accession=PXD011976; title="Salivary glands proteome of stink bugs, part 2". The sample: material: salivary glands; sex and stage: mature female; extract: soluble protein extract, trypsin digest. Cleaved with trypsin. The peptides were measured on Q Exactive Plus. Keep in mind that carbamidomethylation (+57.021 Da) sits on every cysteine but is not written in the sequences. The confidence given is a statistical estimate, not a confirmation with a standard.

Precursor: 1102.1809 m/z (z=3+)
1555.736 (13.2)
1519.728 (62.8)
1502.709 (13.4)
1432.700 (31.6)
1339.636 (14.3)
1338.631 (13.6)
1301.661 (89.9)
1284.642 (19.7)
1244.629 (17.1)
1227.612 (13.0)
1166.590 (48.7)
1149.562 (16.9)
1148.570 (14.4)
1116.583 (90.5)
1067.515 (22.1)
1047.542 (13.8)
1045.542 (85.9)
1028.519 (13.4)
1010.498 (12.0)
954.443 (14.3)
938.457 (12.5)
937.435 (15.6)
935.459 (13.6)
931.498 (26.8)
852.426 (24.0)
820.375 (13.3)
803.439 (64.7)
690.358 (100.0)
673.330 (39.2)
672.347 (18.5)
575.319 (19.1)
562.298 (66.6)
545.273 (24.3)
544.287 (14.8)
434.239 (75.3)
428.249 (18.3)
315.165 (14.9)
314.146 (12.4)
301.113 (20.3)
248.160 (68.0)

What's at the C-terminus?
Lysine, K.

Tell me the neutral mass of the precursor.
That works out to 3303.521 Da: (m/z − 1.00728) × 3.

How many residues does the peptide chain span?
Number of residues: 31.

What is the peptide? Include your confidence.
VLSGAFGGYTNVGDENGFSMGQANQIQQWTK - 99%

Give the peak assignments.
690.358: y5; 1116.583: y9; 1301.661: y11; 1045.542: y8; 434.239: y3; 248.160: y2; 562.298: y4; 803.439: y6; 1519.728: y13; 1166.590: b12; 673.330: y5-NH3; 1432.700: y12; 931.498: y7; 545.273: y4-NH3; 852.426: b9; 1067.515: b11; 301.113: int. ENG; 1284.642: y11-NH3; 575.319: b6; 672.347: y5-H2O; 428.249: b5; 1244.629: y10; 1149.562: b12-NH3; 315.165: int. TNV; 544.287: y4-H2O; 1148.570: b12-H2O; 1339.636: b14 isotope; 1338.631: b14; 935.459: b10-H2O; 1028.519: y8-NH3; 1502.709: y13-NH3; 1227.612: y10-NH3; 314.146: int. QAN